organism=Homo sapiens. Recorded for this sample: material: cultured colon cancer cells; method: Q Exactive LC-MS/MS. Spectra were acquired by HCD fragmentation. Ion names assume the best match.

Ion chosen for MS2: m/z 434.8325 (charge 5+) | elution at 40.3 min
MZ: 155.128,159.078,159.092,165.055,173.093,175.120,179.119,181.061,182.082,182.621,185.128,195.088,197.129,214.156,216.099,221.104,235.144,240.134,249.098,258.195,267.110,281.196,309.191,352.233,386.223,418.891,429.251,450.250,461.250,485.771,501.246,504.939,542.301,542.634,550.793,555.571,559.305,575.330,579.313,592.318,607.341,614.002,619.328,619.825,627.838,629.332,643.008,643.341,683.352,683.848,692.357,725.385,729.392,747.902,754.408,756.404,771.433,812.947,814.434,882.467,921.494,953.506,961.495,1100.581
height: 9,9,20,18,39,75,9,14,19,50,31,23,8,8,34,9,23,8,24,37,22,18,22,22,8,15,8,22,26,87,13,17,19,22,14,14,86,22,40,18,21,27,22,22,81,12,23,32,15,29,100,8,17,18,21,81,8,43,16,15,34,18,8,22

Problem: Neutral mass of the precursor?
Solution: The calculation (m/z − 1.00728) × 5 returns 2169.126 Da.

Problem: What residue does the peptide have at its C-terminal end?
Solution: Arginine [R].

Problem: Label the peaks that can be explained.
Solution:
175.120: y1 +R
771.433: y6
386.223: y6 2+
450.250: y7 2+ +Q
485.771: y8 2+ +A
559.305: y9 2+ +F
627.838: y10 2+ +H
418.891: y10 3+
692.357: y11 2+ +E
756.404: y12 2+ +K
812.947: y13 2+ +L
542.301: y13 3+
614.002: y15 3+ +SQ
643.008: y16 3+ +S
173.093: b2 +TA
607.341: y5-NH3
754.408: y6-NH3
882.467: y7-NH3
953.506: y8-NH3
1100.581: y9-NH3
550.793: y9-NH3 2+
619.328: y10-NH3 2+
683.352: y11-H2O 2+
683.848: y11-NH3 2+
159.078: internal-AS
195.088: internal-GH
216.099: internal-SQ
249.098: internal-EH-H2O
267.110: internal-EH
542.634: y13 3+ M+1
619.825: y10-NH3 2+ M+1
643.341: y16 3+ M+1

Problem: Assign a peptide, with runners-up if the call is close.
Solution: {"TAASSQLKEHFAQFGHVRR": 0.99}